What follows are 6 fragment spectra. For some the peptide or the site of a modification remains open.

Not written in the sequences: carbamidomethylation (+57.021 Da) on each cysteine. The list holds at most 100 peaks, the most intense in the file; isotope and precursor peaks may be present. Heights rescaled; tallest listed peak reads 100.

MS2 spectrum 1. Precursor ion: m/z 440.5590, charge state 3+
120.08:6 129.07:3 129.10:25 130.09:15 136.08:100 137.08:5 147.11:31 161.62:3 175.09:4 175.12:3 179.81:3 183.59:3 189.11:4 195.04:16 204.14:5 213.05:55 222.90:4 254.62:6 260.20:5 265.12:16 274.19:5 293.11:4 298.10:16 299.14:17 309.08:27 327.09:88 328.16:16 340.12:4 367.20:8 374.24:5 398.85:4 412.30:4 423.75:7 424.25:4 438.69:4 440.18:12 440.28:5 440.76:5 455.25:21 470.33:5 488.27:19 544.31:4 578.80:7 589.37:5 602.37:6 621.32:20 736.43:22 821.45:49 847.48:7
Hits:
  YYEQFSKNLK - 0.95
What each peak is: 120.08 = immonium F | 129.10 = y1-18 | 130.09 = y1-17 | 136.08 = immonium Y | 137.08 = immonium Y M+1 | 147.11 = y1 | 260.20 = y2 | 299.14 = a2 | 374.24 = y3 | 578.80 = y9(2+) | 589.37 = y5 | 736.43 = y6

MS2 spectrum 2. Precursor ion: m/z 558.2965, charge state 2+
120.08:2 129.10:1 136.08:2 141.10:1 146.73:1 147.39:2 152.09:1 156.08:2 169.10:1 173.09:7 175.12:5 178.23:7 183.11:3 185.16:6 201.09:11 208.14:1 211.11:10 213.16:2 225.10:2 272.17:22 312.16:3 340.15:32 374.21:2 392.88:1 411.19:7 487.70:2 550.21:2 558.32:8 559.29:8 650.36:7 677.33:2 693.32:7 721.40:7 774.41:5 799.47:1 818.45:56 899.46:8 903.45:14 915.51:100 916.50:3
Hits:
  AEPPAYLAQR - 0.95
What each peak is: 136.08 = immonium Y | 141.10 = int(PA-28) | 169.10 = int(PA) | 173.09 = a2 | 175.12 = y1 | 201.09 = b2 | 374.21 = y3 | 650.36 = y5 | 721.40 = y6 | 818.45 = y7 | 915.51 = y8

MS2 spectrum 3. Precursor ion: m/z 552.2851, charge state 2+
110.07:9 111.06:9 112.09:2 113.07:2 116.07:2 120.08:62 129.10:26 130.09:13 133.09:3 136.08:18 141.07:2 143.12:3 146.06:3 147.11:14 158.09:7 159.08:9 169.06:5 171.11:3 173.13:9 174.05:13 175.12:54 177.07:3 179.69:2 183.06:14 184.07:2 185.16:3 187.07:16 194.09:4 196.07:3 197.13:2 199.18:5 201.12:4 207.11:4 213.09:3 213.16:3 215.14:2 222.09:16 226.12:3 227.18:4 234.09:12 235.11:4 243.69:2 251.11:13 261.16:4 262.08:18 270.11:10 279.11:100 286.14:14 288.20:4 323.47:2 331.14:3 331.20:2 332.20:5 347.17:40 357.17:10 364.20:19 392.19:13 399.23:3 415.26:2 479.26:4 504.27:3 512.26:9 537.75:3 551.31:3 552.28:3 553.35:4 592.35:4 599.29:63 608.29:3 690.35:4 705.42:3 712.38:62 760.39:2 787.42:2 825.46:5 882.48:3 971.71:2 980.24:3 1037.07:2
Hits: unknown

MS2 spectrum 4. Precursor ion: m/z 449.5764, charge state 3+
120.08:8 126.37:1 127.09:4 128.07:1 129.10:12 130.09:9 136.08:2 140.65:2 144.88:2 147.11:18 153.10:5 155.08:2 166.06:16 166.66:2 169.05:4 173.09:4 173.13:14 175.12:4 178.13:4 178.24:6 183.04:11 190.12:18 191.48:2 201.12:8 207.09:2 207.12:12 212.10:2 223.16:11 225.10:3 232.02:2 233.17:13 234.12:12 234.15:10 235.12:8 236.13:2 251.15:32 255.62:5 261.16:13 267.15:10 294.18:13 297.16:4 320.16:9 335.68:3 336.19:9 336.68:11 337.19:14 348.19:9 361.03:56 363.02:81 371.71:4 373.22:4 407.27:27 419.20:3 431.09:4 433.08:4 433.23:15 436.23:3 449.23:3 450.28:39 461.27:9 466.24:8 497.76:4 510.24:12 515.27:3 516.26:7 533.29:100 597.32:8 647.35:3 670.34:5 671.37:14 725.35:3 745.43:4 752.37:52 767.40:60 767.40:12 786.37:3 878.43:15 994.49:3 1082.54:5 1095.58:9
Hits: no reliable match

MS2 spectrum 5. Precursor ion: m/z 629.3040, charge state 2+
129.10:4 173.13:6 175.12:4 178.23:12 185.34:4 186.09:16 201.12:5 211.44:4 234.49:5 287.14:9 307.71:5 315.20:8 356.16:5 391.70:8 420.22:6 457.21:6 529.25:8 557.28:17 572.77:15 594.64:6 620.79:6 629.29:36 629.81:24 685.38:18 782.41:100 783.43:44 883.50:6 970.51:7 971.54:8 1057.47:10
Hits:
  LSGSMPQHSASR - 0.95
What each peak is: 173.13 = a2 | 175.12 = y1 | 201.12 = b2 | 391.70 = y7(2+) | 420.22 = y4 | 457.21 = y8(2+) | 529.25 = y10(2+) | 557.28 = y5 | 572.77 = y11(2+) | 620.79 = precursor-17(2+) | 1057.47 = y10

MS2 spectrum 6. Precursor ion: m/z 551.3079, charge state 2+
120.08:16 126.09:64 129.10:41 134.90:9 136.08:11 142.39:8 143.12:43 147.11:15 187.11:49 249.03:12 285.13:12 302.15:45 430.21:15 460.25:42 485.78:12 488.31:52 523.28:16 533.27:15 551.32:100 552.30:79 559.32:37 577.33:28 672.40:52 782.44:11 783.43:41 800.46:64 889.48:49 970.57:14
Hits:
  MK(ac)QIVANQK - 0.75
  (ac)-MKQIVANQK - 0.20
The peaks do not settle the modification site.
What each peak is (best match): 126.09 = immonium K(ac)-17 | 129.10 = y1-18 | 143.12 = immonium K(ac) | 147.11 = y1 | 285.13 = b2-17 | 302.15 = b2 | 430.21 = b3 | 460.25 = y4 | 485.78 = y8(2+) | 559.32 = y5 | 672.40 = y6 | 783.43 = y7-17 | 800.46 = y7 | 970.57 = y8

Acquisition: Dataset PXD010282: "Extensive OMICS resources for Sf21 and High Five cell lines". Species in the dataset: Spodoptera frugiperda and Trichoplusia ni. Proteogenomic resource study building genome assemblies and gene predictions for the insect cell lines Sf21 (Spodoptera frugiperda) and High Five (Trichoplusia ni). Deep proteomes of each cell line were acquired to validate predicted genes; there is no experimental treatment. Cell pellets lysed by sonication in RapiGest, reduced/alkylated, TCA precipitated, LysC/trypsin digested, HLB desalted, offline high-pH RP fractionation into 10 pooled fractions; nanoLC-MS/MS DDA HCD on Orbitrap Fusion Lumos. Proteolysis: trypsin. Multiply charged fragments may be listed at their singly charged m/z, since the data were charge-deconvoluted.